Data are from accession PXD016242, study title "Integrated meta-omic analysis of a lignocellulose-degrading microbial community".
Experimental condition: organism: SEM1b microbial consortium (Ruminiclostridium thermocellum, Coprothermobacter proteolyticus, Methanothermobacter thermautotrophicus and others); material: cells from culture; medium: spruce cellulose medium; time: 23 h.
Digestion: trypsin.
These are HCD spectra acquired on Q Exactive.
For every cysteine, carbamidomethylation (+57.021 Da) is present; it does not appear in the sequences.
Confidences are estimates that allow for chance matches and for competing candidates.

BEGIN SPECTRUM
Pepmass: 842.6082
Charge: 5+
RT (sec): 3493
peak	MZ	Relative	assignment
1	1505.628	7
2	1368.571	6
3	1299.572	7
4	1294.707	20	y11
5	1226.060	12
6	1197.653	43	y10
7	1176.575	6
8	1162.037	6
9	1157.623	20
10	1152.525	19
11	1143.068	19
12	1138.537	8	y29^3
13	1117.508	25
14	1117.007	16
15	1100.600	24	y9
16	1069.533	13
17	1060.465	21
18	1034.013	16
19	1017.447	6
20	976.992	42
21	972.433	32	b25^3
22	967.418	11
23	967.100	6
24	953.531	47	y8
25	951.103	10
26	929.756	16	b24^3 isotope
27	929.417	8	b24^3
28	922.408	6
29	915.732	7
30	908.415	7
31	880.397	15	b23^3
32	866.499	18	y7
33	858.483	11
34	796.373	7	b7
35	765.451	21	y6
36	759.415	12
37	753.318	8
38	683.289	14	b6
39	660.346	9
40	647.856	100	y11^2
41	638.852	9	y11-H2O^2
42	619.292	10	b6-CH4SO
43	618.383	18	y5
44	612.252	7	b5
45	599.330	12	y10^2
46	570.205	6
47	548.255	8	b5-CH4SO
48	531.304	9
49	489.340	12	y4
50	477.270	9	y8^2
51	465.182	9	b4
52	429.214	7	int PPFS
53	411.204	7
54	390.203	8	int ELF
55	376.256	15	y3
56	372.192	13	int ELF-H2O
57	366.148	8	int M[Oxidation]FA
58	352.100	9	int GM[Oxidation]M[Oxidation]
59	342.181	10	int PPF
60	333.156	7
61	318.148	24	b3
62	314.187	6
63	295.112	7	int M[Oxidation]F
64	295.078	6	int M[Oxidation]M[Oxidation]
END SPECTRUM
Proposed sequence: IGM[Oxidation]M[Oxidation]FALSVDEALHDNFSDRDELFEPPFSTFEITKK
Estimated probability: 0.90
PTMs: oxidation on M3 and oxidation on M4 | Elemental formula: C189H282N44O61S2 | Bond coverage: 16 of 35 | Precursor neutral mass: 4208.005 Da